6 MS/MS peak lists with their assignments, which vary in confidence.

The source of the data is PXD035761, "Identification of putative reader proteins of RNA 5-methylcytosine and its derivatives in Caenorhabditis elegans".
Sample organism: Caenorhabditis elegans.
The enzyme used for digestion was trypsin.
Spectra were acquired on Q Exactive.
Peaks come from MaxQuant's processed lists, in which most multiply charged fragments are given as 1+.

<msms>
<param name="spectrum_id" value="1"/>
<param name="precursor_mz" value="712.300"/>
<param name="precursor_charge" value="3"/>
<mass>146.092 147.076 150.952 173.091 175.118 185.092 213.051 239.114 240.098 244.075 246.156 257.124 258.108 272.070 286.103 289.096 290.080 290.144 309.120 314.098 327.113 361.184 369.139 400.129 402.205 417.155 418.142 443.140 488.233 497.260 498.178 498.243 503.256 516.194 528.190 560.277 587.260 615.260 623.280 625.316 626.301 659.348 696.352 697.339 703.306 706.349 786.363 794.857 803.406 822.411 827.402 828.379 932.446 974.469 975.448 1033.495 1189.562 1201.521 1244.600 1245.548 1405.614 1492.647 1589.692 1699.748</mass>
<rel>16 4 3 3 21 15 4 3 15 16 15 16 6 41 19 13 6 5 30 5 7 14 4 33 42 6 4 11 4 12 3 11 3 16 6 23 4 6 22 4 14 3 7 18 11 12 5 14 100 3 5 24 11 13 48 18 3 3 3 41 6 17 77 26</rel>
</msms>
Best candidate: EC[Carbamidomethyl]QQPSC[Carbamidomethyl]GGGVFMAQHAN[Deamidated]R, 99%
Calculated mass: 2133.8779 Da; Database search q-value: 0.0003; Organism: Caenorhabditis elegans; Residues the ladder does not order: E1-C2, C7-V11
What each peak is: 175.118 y1, 272.070 b2-H2O, 290.080 b2, 290.144 y2, 361.184 y3, 400.129 b3-H2O, 417.155 int(C[Carbamidomethyl]QQ), 418.142 b3, 488.233 y8^2+, 498.243 y4, 528.190 b4-H2O, 626.301 y5, 697.339 y6, 703.306 y13^2+, 828.379 y7, 975.448 y8, 1405.614 y13, 1492.647 y14, 1589.692 y15, 1699.748 y16-H2O

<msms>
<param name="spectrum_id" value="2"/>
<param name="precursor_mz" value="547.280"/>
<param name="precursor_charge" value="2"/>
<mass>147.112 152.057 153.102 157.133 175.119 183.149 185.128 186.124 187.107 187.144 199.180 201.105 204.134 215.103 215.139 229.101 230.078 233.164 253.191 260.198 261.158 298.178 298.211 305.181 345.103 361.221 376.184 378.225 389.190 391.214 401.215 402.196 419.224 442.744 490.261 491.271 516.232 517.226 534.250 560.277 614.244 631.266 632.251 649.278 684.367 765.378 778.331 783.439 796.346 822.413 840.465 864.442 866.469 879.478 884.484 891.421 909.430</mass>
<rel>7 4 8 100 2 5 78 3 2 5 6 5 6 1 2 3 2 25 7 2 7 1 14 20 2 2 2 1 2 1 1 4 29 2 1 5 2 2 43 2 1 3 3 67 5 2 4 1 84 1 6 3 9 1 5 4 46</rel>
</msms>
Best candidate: ALLFDN[Deamidated]NTGK, 98%
Calculated mass: 1092.5451 Da; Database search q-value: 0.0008; Organism: Caenorhabditis elegans; Residues the ladder does not order: A1-L2
What each peak is: 147.112 y1, 157.133 a2, 185.128 b2, 186.124 y2-H2O, 187.107 y2-NH3, 204.134 y2, 230.078 int(N[Deamidated]N), 233.164 int(LF-CO), 261.158 int(LF), 298.211 b3, 305.181 y3, 345.103 int(DN[Deamidated]N), 376.184 int(LFD), 401.215 y4-H2O, 402.196 y4-NH3, 419.224 y4, 517.226 y5-NH3, 534.250 y5, 631.266 y6-H2O, 632.251 y6-NH3, 649.278 y6, 778.331 y7-H2O, 796.346 y7, 891.421 y8-H2O, 909.430 y8

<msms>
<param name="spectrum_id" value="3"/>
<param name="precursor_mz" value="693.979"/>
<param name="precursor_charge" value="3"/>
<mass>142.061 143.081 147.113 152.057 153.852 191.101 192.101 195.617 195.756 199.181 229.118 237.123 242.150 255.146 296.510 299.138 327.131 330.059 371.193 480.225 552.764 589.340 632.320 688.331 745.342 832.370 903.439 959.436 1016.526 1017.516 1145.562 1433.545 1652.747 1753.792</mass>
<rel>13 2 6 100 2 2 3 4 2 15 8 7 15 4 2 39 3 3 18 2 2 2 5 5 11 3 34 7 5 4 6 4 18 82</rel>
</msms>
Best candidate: YYTYDNTH[Carbamidomethyl]YAVISC[Carbamidomethyl]PR, 35% or YYTYD[Carbamidomethyl]NTHYAVISC[Carbamidomethyl]PR, 5%
What each peak is (best match): 255.146 y2-NH3, 299.138 a2, 327.131 b2, 632.320 y5, 745.342 y12^2+, 1652.747 y13, 1753.792 y14

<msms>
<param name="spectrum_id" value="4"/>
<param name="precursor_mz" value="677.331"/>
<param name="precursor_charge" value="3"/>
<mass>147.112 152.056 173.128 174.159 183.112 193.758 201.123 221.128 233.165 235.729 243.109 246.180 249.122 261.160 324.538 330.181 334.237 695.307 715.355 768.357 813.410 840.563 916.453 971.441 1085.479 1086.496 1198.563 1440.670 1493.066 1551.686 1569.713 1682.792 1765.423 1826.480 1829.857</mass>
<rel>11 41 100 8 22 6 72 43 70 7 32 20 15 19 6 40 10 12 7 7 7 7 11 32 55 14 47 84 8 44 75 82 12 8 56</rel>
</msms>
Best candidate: VTFLENQLNSDAH[Carbamidomethyl]EEVK, 50% or VTFLENQLNSDAHEE[Carbamidomethyl]VK, 10% or VTFLENQLNSDAHE[Carbamidomethyl]EVK, 10% or VTFLENQLNSD[Carbamidomethyl]AHEEVK, 5%
What each peak is (best match): 147.112 y1, 173.128 a2, 183.112 b2-H2O, 201.123 b2, 221.128 int(TF-CO), 233.165 int(FL-CO), 243.109 int(NQ), 246.180 y2, 249.122 int(TF), 261.160 int(FL), 330.181 b3-H2O, 971.441 y8, 1085.479 y9, 1198.563 y10, 1440.670 y12, 1551.686 y13-H2O, 1569.713 y13, 1682.792 y14, 1829.857 y15

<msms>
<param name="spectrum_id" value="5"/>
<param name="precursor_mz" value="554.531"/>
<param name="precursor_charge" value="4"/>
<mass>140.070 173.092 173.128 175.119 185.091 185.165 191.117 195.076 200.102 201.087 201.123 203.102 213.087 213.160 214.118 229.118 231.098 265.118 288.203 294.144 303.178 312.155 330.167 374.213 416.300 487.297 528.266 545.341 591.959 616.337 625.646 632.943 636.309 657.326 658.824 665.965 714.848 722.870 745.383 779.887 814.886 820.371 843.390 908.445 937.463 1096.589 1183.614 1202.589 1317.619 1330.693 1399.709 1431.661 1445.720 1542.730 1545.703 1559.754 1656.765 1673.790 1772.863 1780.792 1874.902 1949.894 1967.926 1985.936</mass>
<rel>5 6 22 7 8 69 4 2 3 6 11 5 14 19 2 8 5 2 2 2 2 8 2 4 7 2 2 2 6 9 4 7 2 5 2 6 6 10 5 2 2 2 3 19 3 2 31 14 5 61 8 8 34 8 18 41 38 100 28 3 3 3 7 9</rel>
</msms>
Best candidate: LVETVNNN[Deamidated]FSERHEEIRK, 40% or LVETVNN[Deamidated]NFSERHEEIRK, 40% or LVETVN[Deamidated]NNFSERHEEIRK, 20%
Organism: Caenorhabditis elegans
What each peak is (best match): 173.128 int(TV-CO), 185.165 a2, 201.123 int(TV), 203.102 int(ET-CO), 213.087 int(ET-H2O), 213.160 b2, 214.118 int(VN), 229.118 int(VE), 231.098 int(ET), 312.155 int(VET-H2O), 330.167 int(VET), 416.300 y3, 545.341 y4, 657.326 y10-NH3^2+, 714.848 y11-NH3^2+, 937.463 y15^2+, 1096.589 y8, 1183.614 y9, 1330.693 y10, 1445.720 y11, 1542.730 y12-NH3, 1559.754 y12, 1656.765 y13-NH3, 1673.790 y13, 1772.863 y14, 1985.936 y16-NH3

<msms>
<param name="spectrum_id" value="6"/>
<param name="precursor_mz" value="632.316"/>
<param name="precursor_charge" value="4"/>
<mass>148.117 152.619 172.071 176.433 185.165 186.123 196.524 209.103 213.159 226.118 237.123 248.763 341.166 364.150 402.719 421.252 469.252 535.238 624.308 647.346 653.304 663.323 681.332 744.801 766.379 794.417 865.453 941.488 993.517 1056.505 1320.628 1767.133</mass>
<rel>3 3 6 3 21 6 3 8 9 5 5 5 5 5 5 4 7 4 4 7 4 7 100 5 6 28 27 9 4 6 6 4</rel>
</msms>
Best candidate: VLAHPEFAAGNVYTDFIPDH[Carbamidomethyl]QK, 70%
What each peak is: 172.071 int(GN), 185.165 a2, 209.103 int(AH), 213.159 b2, 341.166 y5^2+, 364.150 int(TDF), 421.252 b4, 469.252 y3, 647.346 b6, 663.323 y5-H2O, 681.332 y5, 794.417 b7, 865.453 b8, 941.488 y7, 993.517 b10, 1056.505 y8, 1320.628 y10